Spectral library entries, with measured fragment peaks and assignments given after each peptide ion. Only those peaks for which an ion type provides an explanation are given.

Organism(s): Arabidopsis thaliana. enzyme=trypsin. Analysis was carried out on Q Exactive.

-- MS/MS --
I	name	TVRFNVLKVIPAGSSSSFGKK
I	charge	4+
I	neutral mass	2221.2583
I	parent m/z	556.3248
470.782:596 (b8-H2O 2+); 479.299:246 (y4); 520.324:276 (b9-H2O 2+); 529.326:590 (b9 2+); 566.334:465 (y5);
585.876:940 (b10 2+); 653.359:474 (y6); 717.412:379 (b6); 740.405:593 (y7); 830.495:999 (b7);
884.444:411 (y9); 940.561:366 (b8-H2O); 955.485:341 (y10); 1052.540:149 (y11)
Probability correct: 99%

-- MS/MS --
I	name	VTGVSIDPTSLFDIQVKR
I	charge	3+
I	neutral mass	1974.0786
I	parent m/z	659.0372
530.346:40 (y4); 595.337:34 (y10-NH3 2+); 603.849:49 (y10 2+); 643.434:129 (y5); 652.376:586 (y11 2+);
701.383:36 (y12-NH3 2+); 709.889:284 (y12 2+); 758.458:153 (y6); 766.430:23 (y13 2+); 801.439:21 (y14-NH3 2+);
809.952:223 (y14 2+); 887.994:75 (y16 2+); 905.525:458 (y7); 938.522:51 (y17 2+); 1018.616:171 (y8);
1105.638:319 (y9); 1206.687:155 (y10); 1303.739:999 (y11); 1418.778:452 (y12)
Probability correct: 99%

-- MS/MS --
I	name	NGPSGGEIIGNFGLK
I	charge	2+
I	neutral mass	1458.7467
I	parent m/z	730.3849
396.153:185 (b5-NH3); 635.357:869 (y6); 644.849:999 (y13 2+); 748.431:769 (y7); 861.509:560 (y8);
990.567:204 (y9); 1047.569:474 (y10); 1104.603:932 (y11); 1191.631:485 (y12)
Probability correct: 99%